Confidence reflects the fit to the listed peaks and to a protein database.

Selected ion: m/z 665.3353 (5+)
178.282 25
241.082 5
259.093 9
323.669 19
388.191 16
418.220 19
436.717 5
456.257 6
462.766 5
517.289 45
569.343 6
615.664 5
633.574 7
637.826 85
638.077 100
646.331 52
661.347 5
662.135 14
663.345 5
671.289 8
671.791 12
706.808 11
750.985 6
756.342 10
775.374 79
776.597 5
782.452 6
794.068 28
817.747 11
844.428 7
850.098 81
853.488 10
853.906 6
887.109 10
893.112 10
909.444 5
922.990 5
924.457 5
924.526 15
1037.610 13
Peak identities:
456.26  y4
569.34  y5
782.45  y7
853.49  y8
924.53  y9
462.77  y9++
1037.61  y10
794.07  y23+++
817.75  y24+++
850.10  y25+++
893.11  y26+++
418.22  b3
517.29  b4
646.33  b5
323.67  b5++
775.37  b6
388.19  b6++
436.72  b7++
241.08  int EE-H2O
259.09  int EE
ID: RFNVEEPASEQHIDAGGYDAVIAANVLHATK (confidence 0.90)
Modifications: none | Calculated monoisotopic mass: 3321.6378 Da | Error: +0.7 ppm | Share of listed intensity explained: 57% | Backbone bonds with an ion: 12 of 30 | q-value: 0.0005 | Protein's organism: Bacillus subtilis | Observed mass: 3321.640 Da

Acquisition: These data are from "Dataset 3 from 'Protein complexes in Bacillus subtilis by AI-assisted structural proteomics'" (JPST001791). Sample species: Bacillus subtilis subsp. subtilis str. 168. Experimental condition: strain: 168; material: cells, soluble proteome; treatment: in-cell crosslinking with DSSO; extract: crosslinked peptides enriched by cation exchange and size exclusion chromatography. Proteolytic enzyme: trypsin. Acquired on Orbitrap Fusion Lumos.